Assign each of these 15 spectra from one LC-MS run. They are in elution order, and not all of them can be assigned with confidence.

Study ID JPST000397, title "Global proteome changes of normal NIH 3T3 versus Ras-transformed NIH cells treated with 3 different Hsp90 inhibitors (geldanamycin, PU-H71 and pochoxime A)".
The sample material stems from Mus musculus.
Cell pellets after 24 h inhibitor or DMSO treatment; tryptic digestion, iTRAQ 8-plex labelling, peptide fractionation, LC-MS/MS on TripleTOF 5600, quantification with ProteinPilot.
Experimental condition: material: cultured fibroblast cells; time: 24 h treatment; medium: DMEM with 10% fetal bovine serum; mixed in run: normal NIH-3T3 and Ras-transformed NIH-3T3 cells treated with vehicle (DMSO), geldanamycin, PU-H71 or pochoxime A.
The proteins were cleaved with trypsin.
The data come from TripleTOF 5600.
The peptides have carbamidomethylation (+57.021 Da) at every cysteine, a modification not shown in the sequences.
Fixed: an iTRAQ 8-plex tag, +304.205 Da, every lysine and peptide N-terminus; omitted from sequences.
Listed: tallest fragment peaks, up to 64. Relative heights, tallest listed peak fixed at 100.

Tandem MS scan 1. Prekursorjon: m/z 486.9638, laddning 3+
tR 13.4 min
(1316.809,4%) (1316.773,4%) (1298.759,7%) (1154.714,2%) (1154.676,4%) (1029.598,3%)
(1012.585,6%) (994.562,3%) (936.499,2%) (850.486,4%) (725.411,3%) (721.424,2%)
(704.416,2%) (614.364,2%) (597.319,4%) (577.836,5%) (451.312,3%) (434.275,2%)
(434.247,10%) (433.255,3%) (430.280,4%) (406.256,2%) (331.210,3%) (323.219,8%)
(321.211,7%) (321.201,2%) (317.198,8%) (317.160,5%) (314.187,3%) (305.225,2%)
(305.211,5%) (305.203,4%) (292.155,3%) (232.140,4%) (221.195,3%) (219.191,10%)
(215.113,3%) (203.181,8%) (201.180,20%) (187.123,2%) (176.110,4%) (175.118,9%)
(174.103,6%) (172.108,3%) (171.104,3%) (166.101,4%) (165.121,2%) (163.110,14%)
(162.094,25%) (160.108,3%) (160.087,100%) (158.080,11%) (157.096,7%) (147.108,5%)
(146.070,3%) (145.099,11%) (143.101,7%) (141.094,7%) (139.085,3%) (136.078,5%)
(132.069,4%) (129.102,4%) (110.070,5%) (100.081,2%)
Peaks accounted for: y1 = 175.118 | y2 = 232.140 | y3 = 331.210 | y4 = 430.280 | b1 = 434.247 | b2 = 597.319 | y2-NH3 = 215.113 | y3-NH3 = 314.187 | b3-NH3 = 1012.585 | a1 = 406.256 | immonium Y = 136.078 | cleaved tag = 305.211
First choice: EYKVVGR (strong, 90%)
Protein: Large ribosomal subunit protein eL20 (Rpl18a, P62717)

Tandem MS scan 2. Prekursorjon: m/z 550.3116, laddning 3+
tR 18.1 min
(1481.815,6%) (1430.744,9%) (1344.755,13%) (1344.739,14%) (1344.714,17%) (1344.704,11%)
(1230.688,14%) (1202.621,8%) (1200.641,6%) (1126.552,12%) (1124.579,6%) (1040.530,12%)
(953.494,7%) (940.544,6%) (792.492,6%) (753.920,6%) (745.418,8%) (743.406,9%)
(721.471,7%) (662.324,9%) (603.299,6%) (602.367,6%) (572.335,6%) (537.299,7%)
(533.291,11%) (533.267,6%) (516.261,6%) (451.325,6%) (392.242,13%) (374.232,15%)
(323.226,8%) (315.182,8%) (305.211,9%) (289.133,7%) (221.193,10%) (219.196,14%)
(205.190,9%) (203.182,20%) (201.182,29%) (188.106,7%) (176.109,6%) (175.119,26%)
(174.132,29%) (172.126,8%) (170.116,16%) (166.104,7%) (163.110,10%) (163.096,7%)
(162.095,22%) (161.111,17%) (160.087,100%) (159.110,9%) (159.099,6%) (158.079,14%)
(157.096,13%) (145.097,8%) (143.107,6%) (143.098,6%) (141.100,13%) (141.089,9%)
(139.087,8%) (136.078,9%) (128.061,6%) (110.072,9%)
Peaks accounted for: y1 = 175.119 | y4 = 533.291 | y5 = 662.324 | b1 = 392.242 | b5 = 1230.688 | y2-NH3 = 289.133 | y4-NH3 = 516.261 | b2-H2O = 537.299 | immonium Y = 136.078 | cleaved tag = 305.211
First choice: SYKENIMR (strong, 90%)

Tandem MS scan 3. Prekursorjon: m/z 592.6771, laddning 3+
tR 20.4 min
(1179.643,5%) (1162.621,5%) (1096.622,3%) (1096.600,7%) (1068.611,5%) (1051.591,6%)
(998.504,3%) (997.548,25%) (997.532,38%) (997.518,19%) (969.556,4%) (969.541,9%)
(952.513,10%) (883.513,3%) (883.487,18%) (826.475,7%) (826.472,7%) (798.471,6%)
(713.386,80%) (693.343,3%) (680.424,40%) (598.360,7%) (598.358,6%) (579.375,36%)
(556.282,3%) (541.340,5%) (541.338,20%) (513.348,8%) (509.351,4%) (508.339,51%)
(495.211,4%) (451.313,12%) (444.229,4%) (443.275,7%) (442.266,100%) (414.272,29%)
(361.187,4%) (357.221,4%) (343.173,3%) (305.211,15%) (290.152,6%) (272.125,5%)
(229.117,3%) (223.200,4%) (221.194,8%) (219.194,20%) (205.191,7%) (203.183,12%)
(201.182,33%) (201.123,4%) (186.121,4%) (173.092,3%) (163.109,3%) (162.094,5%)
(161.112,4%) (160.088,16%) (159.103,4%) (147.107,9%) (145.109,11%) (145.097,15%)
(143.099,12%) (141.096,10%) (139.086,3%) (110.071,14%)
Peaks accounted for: y1 = 451.313 | y2 = 508.339 | y3 = 579.375 | y4 = 680.424 | b1 = 442.266 | b2 = 541.340 | b3 = 598.360 | b4 = 713.386 | b5 = 826.472 | b6 = 883.487 | b7 = 997.532 | b8 = 1096.600 | b9-H2O = 1179.643 | a1 = 414.272 | a2 = 513.348 | a5 = 798.471 | a7 = 969.541 | a8 = 1068.611 | int TA-CO = 145.097 | int TA = 173.092 | int VT = 201.123 | int DL = 229.117 | int VGD = 272.125 | immonium H = 110.071 | cleaved tag = 305.211
First choice: HVGDLGNVTAGK (very strong, 99%)
Protein: Superoxide dismutase [Cu-Zn] (Sod1, P08228)

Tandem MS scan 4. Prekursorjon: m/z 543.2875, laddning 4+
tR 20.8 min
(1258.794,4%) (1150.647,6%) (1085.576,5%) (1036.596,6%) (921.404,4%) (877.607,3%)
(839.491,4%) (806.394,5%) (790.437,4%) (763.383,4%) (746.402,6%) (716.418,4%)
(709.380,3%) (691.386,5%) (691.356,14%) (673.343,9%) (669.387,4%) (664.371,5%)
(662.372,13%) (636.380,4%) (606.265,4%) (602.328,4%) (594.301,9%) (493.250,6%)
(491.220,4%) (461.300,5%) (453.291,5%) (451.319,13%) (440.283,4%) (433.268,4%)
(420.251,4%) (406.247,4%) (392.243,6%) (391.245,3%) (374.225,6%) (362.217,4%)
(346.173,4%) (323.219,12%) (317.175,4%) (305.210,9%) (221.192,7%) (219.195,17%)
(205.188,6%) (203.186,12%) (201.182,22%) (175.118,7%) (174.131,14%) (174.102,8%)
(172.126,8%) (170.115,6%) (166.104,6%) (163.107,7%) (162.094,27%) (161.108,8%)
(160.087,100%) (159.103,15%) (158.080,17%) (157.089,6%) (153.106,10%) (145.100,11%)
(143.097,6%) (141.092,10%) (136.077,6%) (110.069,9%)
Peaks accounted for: y1 = 175.118 | y4 = 493.250 | y5 = 594.301 | y6 = 691.356 | y6++ = 346.173 | y7 = 806.394 | y8 = 921.404 | b1 = 392.243 | b3++ = 461.300 | b5 = 1150.647 | y6-H2O = 673.343 | cleaved tag = 305.210
First choice: SPKDNVDDPTGNFR (strong, 90%)
Protein: Vesicular integral-membrane protein VIP36 (Lman2, Q9DBH5)

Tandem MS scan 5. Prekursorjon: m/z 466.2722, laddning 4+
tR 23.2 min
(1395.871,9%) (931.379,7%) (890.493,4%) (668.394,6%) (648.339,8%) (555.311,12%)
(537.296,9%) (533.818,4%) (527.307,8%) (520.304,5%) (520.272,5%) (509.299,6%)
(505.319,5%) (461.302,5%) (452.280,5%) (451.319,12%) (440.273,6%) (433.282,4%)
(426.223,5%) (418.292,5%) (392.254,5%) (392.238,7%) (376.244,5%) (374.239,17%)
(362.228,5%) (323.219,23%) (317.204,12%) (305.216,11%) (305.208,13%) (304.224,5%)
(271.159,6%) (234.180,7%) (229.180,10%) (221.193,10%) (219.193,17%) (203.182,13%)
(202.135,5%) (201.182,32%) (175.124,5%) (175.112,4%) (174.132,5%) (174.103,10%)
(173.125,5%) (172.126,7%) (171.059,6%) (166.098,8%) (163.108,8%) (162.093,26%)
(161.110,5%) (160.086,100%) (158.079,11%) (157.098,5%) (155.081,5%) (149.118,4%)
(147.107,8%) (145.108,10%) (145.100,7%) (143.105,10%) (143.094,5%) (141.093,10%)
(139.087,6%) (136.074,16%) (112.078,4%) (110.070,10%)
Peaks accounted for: y1 = 451.319 | y6++ = 505.319 | y7++ = 533.818 | b1 = 392.238 | b2 = 555.311 | b3 = 668.394 | b2-H2O = 537.296 | a2 = 527.307 | immonium Y = 136.074 | cleaved tag = 305.216
First choice: SYIQGGRPFTK (strong, 90%)
Protein: Protein Wiz (Wiz, O88286)

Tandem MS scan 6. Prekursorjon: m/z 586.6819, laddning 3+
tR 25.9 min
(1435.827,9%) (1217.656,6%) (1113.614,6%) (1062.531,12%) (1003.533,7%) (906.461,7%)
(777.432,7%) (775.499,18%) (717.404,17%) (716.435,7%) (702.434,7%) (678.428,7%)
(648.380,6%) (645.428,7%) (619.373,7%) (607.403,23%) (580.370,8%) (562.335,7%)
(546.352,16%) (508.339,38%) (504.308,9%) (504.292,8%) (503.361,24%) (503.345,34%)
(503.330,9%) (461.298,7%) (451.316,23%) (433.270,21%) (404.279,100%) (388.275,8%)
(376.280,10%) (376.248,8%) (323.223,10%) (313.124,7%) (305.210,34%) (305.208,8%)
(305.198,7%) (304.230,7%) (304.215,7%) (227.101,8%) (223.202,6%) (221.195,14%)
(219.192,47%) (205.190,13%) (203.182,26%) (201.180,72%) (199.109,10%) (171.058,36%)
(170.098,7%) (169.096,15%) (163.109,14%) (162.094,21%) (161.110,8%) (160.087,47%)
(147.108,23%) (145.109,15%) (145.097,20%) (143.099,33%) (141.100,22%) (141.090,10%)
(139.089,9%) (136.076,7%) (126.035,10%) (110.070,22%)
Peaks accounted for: y1 = 451.316 | y7 = 1113.614 | b1 = 376.248 | b2 = 433.270 | b3 = 546.352 | b4 = 645.428 | b5 = 702.434 | immonium H = 110.070 | cleaved tag = 305.210
First choice: AGLVGPELHEK (strong, 90%)
Protein: Plectin (Plec, Q9QXS1)

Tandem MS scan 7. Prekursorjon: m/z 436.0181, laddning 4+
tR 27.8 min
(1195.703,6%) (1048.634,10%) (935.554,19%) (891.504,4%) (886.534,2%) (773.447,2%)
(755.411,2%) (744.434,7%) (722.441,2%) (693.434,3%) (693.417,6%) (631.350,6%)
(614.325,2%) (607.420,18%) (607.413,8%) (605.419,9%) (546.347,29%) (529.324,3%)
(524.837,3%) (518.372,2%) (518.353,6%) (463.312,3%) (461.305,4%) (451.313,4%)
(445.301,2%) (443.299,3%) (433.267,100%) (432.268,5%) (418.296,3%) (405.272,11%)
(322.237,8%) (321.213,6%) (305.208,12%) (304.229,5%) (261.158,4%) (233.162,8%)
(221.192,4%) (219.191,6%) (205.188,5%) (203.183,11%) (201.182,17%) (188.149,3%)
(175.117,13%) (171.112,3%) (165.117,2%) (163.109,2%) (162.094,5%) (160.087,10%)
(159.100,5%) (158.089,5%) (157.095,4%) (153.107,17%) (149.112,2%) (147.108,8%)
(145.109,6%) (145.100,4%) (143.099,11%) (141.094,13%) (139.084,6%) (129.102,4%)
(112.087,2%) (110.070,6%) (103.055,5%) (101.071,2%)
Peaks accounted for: y1 = 175.117 | y2 = 607.420 | y3 = 722.441 | y6 = 935.554 | y7 = 1048.634 | y8 = 1195.703 | b1 = 433.267 | b2 = 546.347 | b3 = 693.417 | y1-NH3 = 158.089 | b2-NH3 = 529.324 | a1 = 405.272 | a2 = 518.353 | int GV-CO = 129.102 | int GV = 157.095 | int LG = 171.112 | int IF-CO = 233.162 | int IF = 261.158 | immonium Q = 101.071 | immonium R-NH3 = 112.087 | cleaved tag = 305.208
First choice: QIFLGGVDKR (very strong, 99%)
Protein: ADP/ATP translocase 2 (Slc25a5, P51881)

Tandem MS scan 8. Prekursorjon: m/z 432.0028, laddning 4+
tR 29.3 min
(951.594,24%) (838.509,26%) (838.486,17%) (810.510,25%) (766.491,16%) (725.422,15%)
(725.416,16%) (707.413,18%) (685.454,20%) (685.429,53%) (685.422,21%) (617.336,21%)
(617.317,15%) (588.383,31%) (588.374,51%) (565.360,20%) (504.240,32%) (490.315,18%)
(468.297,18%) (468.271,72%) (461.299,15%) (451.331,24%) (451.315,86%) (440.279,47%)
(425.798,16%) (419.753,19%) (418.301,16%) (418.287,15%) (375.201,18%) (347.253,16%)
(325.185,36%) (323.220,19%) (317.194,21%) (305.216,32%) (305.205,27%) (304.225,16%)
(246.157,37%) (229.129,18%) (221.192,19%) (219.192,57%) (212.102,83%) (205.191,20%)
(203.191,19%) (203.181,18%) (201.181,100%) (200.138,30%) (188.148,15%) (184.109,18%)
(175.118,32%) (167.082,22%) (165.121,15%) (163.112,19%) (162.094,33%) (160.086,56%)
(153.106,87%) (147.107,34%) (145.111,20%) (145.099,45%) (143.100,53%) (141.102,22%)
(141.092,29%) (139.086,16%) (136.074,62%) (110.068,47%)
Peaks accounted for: y1 = 175.118 | y2 = 246.157 | y3 = 375.201 | y4 = 504.240 | y5 = 617.317 | b1 = 418.301 | b2++ = 425.798 | b3++ = 490.315 | y2-NH3 = 229.129
First choice: LKEELEEAR (strong, 90%)
Protein: Eukaryotic translation initiation factor 4 gamma 1 (Eif4g1, Q6NZJ6)

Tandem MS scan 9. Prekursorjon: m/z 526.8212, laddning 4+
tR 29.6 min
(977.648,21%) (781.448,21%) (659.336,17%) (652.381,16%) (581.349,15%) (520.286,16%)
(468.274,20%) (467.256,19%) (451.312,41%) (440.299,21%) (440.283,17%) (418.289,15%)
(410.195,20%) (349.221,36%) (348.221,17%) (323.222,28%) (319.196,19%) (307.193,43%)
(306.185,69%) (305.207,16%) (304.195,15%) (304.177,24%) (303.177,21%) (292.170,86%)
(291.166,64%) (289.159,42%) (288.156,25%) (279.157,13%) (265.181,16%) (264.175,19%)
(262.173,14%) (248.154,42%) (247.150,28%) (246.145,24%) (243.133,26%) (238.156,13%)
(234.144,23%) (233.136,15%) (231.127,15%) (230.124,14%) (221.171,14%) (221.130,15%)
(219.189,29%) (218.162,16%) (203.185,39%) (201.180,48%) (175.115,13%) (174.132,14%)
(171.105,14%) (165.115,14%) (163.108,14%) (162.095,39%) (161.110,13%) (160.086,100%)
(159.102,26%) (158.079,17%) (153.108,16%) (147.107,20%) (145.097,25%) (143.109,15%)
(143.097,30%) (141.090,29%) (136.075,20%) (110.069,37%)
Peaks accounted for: y2 = 303.177 | y5 = 659.336 | b3++ = 440.299
First choice: KAAVVASPLLDQQR (weak, 50%)

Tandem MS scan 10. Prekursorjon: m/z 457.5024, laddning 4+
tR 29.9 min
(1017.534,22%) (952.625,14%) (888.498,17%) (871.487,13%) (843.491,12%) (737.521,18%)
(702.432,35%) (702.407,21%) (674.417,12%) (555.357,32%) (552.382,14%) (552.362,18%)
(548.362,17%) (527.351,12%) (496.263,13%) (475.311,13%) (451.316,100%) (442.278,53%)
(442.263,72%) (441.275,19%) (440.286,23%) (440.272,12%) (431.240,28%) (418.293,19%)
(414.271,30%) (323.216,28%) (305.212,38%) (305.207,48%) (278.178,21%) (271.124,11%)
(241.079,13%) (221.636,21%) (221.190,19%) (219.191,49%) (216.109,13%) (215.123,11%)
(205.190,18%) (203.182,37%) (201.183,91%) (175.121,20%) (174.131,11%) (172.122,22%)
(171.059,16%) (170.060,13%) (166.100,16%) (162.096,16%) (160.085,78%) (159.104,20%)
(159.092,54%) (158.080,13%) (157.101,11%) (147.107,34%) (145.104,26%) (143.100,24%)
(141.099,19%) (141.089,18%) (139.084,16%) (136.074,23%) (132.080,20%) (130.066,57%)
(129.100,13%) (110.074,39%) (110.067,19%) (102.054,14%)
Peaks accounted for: y1 = 451.316 | y2 = 552.362 | b1 = 442.278 | b1++ = 221.636 | b2 = 555.357 | b2++ = 278.178 | b3 = 702.432 | b4 = 888.498 | b5 = 1017.534 | a1 = 414.271 | a2 = 527.351 | a3 = 674.417 | immonium E = 102.054 | immonium W = 159.092 | cleaved tag = 305.212
First choice: HLFWEEETK (very strong, 99%)
Protein: Protein LTV1 homolog (Ltv1, Q6NSQ7)

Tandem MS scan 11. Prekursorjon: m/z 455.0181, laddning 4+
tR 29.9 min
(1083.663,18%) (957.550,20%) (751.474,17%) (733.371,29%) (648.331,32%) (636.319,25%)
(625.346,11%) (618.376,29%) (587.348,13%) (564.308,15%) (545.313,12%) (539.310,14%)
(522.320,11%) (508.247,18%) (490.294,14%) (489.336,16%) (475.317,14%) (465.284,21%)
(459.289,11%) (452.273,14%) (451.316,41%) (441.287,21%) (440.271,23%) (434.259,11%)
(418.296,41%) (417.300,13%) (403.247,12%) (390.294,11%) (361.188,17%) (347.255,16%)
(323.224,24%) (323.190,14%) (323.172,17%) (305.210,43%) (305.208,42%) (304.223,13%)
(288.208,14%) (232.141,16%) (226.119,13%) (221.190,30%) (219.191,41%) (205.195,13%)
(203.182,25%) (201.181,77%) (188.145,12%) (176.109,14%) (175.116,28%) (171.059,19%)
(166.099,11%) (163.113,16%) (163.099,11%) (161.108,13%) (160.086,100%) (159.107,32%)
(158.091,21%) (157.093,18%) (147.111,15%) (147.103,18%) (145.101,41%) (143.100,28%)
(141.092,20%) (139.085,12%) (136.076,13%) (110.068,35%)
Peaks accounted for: y1 = 175.116 | y2 = 232.141 | y3 = 361.188 | y4 = 508.247 | y5 = 636.319 | y6 = 733.371 | b1 = 452.273 | b2 = 539.310 | y1-NH3 = 158.091 | cleaved tag = 305.210
First choice: FSIKPQFEGR (strong, 90%)
Protein: Nucleolar protein 8 (Nol8, Q3UHX0)

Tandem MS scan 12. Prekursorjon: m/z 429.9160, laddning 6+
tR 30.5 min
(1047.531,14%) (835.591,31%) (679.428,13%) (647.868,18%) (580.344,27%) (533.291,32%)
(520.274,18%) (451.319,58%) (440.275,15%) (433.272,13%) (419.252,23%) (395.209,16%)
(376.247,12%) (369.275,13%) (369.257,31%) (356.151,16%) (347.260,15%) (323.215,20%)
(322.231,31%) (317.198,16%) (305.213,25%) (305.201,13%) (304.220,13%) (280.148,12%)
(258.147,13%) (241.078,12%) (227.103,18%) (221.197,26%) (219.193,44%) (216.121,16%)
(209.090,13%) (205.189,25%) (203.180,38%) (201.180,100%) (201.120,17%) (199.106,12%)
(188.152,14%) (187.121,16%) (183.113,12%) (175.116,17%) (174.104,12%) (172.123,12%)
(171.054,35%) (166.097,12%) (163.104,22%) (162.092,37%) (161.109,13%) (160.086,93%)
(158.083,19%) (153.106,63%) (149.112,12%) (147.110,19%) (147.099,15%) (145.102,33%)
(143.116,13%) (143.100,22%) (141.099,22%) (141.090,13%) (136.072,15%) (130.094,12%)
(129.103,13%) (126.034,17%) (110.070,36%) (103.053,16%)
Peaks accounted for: y1 = 451.319 | y3 = 679.428 | b1++ = 369.257 | b6++ = 647.868 | cleaved tag = 305.213
First choice: KVEEAEPEEFVVEK (strong, 85%)
Protein: Chromobox protein homolog 3 (Cbx3, P23198)

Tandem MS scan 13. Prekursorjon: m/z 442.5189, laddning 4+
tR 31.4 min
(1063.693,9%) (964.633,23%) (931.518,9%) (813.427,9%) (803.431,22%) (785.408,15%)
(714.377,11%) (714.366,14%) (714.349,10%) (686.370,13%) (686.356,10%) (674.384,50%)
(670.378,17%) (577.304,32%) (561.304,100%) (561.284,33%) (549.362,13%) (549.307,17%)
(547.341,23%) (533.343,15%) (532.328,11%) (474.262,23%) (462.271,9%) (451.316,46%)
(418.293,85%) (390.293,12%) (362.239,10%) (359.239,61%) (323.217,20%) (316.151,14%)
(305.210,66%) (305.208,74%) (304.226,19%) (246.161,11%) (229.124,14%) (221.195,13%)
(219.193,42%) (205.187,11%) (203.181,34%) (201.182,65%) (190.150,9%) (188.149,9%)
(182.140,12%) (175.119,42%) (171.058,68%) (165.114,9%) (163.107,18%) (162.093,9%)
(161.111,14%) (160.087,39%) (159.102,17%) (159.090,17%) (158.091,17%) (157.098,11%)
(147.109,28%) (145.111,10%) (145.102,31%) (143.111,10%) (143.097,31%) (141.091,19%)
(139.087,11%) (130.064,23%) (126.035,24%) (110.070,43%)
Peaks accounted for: y1 = 175.119 | y2 = 246.161 | y3 = 359.239 | y4 = 474.262 | y5 = 561.304 | y6 = 674.384 | y7 = 803.431 | b1 = 418.293 | b3 = 964.633 | b4++ = 547.341 | y1-NH3 = 158.091 | y4-NH3++ = 229.124 | y7-H2O = 785.408 | int LSD = 316.151 | cleaved tag = 305.210
First choice: INKELSDLAR (very strong, 99%)
Protein: Ubiquitin-conjugating enzyme E2 D3 (Ube2d3, P61079)

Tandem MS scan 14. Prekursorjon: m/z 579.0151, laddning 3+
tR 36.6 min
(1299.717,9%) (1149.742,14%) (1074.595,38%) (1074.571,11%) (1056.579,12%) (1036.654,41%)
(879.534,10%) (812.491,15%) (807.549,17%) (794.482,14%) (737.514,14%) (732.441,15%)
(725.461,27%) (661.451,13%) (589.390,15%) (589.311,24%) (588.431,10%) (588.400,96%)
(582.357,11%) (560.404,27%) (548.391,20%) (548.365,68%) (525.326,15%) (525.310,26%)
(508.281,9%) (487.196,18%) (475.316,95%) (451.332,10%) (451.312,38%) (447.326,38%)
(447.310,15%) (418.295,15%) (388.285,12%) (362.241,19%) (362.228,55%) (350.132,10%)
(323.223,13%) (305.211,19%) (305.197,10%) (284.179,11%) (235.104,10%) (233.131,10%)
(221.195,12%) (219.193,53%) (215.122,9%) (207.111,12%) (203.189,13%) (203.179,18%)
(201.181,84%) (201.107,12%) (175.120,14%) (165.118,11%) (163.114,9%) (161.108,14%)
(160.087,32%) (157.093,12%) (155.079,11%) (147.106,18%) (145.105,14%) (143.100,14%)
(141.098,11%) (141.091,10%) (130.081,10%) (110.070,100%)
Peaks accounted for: y1 = 451.312 | y2 = 548.365 | y3 = 661.451 | b1 = 362.228 | b2 = 475.316 | b3 = 588.400 | b4 = 725.461 | b5 = 812.491 | b7 = 1074.595 | b5-H2O = 794.482 | b7-H2O = 1056.579 | a2 = 447.326 | a3 = 560.404 | int SFD = 350.132 | immonium H = 110.070 | cleaved tag = 305.211
First choice: GLLHSFDLPK (very strong, 99%)
Protein: Eukaryotic translation initiation factor 2A (Eif2a, Q8BJW6)

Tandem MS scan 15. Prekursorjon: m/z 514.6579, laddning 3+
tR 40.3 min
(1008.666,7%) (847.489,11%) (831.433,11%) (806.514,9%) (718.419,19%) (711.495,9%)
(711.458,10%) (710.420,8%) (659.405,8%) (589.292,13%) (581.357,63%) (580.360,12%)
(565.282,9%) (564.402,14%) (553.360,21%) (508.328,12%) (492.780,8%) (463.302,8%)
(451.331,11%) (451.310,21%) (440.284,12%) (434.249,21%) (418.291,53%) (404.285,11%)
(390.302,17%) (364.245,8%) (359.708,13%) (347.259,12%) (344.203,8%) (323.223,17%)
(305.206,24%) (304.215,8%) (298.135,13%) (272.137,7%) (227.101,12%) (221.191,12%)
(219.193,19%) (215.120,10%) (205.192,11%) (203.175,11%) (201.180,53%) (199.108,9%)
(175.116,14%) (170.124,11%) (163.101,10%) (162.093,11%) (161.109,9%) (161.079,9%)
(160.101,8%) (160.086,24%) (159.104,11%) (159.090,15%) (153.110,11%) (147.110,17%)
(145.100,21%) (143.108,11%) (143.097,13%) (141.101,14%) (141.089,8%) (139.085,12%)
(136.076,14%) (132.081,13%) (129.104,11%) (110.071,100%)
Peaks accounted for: y1 = 451.310 | y2 = 564.402 | y3 = 711.458 | b1 = 418.291 | b2 = 581.357 | b3 = 718.419 | b3++ = 359.708 | a1 = 390.302 | a2 = 553.360 | immonium H = 110.071 | immonium Y = 136.076 | cleaved tag = 305.206
First choice: LYHLFLK (strong, 95%)
Protein: Succinate--CoA ligase [GDP-forming] subunit beta, mitochondrial (Suclg2, Q9Z2I8)